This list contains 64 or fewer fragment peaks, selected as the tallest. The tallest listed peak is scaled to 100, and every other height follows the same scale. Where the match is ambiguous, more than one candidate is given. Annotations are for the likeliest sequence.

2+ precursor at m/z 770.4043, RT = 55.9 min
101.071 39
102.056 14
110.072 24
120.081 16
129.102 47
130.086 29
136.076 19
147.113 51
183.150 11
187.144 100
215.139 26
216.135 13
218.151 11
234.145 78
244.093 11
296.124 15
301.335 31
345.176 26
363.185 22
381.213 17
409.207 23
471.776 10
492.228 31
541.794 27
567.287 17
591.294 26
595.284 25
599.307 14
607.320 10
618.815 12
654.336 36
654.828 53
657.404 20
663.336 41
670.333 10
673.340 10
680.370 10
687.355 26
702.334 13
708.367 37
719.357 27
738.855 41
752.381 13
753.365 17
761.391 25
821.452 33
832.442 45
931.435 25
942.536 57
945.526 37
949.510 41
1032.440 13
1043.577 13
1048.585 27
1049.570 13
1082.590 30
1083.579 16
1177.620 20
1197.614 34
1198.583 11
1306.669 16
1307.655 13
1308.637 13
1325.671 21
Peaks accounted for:
147.113,y1 +K
234.145,y2 +S
363.185,y3 +E
492.228,y4 +E
591.294,y5 +V
719.357,y6 +Q
832.442,y7 +L
945.526,y8 +L
1082.590,y9 +H
541.794,y9^2
1197.614,y10 +D
599.307,y10^2
1325.671,y11 +Q
663.336,y11^2
215.139,b2 +TI
595.284,b5 +QDH
708.367,b6 +L
821.452,b7 +L
949.510,b8 +Q
1048.585,b9 +V
1177.620,b10 +E
1306.669,b11 +E
129.102,y1-18
130.086,y1-17
216.135,y2-18
345.176,y3-18
702.334,y6-17
1307.655,y11-18
1308.637,y11-17
654.336,y11-18^2
654.828,y11-17^2
187.144,a2
567.287,a5
680.370,a6
761.391,precursor-18^2
244.093,int QD
101.071,Imm-Q
102.056,Imm-E
110.072,Imm-H
Putative peptide: TIQDHLLQVEESK
Confidence: 99%
Elemental formula: C66H110N18O24
Calculated monoisotopic mass: 1538.7940 Da
Precursor mass error: +0.0 ppm
Bonds covered: 11 of 12
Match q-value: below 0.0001
From protein: Nucleoprotein TPR (Tpr, F6ZDS4)
Order not shown by the fragments: T1-I2

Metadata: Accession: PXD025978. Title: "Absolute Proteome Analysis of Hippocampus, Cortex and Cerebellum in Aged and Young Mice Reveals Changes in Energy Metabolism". Species of origin: Mus musculus. Sample conditions: strain: C57BL/10J; extract: SDS lysate, MED FASP LysC and trypsin digest. The proteins had been digested by trypsin. Instrument = Q Exactive HF; fragmentation = HCD.